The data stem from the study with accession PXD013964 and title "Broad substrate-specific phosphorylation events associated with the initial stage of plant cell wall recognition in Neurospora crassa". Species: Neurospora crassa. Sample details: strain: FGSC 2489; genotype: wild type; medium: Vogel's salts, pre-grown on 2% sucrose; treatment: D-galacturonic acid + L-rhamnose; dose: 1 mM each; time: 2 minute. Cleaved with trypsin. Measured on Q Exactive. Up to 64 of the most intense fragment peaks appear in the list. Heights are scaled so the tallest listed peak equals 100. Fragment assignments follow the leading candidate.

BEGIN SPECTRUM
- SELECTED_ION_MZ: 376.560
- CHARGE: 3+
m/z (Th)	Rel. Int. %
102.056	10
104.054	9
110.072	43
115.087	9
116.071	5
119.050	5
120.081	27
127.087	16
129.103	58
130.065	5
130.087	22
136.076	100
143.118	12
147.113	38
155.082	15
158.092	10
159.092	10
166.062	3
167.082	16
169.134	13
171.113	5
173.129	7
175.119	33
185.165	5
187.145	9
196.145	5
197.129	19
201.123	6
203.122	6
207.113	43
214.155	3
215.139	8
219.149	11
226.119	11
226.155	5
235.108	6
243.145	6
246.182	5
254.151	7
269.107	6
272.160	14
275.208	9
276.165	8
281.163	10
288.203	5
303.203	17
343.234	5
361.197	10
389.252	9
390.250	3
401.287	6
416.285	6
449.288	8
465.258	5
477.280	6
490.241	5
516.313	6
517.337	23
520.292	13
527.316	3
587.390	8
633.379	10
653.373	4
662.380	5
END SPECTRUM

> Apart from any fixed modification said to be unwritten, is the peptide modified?
No, none.

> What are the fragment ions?
104.054: M immonium; 129.103: y1-H2O; 130.087: y1-NH3; 147.113: y1; 214.155: a2; 275.208: y2; 281.163: b3-H2O; 389.252: y3; 477.280: b5-H2O; 520.292: y4; 633.379: y5

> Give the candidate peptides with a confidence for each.
QLGPVIMNKK
Confidence: firm, 99%